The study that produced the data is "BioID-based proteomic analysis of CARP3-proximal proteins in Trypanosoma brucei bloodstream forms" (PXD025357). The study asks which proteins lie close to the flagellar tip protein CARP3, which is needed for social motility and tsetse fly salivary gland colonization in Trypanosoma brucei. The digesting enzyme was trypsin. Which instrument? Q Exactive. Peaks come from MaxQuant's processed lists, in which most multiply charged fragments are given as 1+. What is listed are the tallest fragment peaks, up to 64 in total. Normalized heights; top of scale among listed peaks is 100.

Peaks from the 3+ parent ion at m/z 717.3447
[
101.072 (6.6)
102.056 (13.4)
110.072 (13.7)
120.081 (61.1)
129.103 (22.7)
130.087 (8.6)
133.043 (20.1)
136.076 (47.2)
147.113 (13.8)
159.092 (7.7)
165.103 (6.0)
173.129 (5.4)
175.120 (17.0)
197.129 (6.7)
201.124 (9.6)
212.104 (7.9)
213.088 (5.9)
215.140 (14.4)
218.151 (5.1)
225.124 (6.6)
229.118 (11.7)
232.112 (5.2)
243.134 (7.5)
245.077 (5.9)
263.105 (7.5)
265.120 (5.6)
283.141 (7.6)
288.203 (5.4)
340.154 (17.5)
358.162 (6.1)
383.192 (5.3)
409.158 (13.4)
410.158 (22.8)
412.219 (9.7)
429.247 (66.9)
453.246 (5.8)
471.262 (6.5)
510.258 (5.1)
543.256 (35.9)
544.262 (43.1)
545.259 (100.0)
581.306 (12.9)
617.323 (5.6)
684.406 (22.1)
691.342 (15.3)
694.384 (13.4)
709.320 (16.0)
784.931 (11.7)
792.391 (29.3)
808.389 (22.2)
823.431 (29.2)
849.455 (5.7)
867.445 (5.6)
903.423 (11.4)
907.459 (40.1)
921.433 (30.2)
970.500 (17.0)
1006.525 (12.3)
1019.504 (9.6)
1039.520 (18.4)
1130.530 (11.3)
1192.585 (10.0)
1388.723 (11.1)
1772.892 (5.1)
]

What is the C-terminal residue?
Lysine, K.

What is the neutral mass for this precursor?
2149.012 Da = 3 × (m/z − 1.00728).

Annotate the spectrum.
147.113: y1 +K | 218.151: y2 +A | 429.247: y4 +PN | 691.342: y6 +FD | 792.391: y7 +T | 921.433: y8 +E | 453.246: b4 | 581.306: b5 +Q | 694.384: b6 +L | 823.431: b7 +E | 412.219: b7^2 | 970.500: b8 +F | 1130.530: b9 +C(+57.02) | 129.103: y1-H2O | 130.087: y1-NH3 | 201.124: y2-NH3 | 903.423: y8-H2O | 283.141: internal-PNA | 101.072: Imm-Q | 102.056: Imm-E | 110.072: Imm-H | 120.081: Imm-F | 133.043: Imm-C(cam)

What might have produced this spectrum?
  TTHIQLEFC(+57.02)VETFDPNAK: 99%

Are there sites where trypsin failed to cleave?
No missed sites.

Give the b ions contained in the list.
b4, b5, b6, b7, b8 and b9.

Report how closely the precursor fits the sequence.
Calculated m/z: 717.3456; error: -1.3 ppm.

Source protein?
73 kDa paraflagellar rod protein (PFRC, Q26789), residues 456 to 473.